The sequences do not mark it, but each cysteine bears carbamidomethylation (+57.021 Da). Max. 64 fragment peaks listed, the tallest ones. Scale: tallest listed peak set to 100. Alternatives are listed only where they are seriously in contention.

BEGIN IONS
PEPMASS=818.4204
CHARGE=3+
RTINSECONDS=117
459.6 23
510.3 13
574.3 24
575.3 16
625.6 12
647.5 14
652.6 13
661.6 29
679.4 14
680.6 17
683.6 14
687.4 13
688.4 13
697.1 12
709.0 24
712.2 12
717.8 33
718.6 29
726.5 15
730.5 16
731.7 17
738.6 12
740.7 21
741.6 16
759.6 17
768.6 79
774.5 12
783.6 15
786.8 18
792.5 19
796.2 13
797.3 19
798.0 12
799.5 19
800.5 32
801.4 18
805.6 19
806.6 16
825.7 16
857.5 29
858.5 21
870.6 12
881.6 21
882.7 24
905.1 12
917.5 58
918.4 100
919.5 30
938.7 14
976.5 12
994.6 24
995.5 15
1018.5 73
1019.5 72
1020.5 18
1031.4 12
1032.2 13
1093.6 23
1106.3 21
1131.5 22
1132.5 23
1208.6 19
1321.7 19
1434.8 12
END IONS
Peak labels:
ion	m/z
y8	918.4
b14++	768.6
y9	1019.5
b13++	717.8
y8 13C	919.5
b12++	661.6
b9	994.6
b13-H2O++	709.0
y10	1132.5
b10	1093.6
y20++	1106.3
b7-H2O	792.5
b11	1208.6
b12	1321.7
y9 13C	1020.5
b14-H2O++	759.6
y13++	730.5
b9 13C	995.5
b6-H2O	679.4
y9++	510.3
b13	1434.8
Top candidate: ELPDELLALVDIITPN[Deamidated]ETEAEK [80%]; or other [20%]
Neutral mass: 2452.239 Da

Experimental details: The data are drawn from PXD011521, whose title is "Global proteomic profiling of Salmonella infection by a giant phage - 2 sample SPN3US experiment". The digestion used trypsin. Spectra from LTQ Orbitrap Velos. MS2 resolution: low (0.5 m/z tolerance).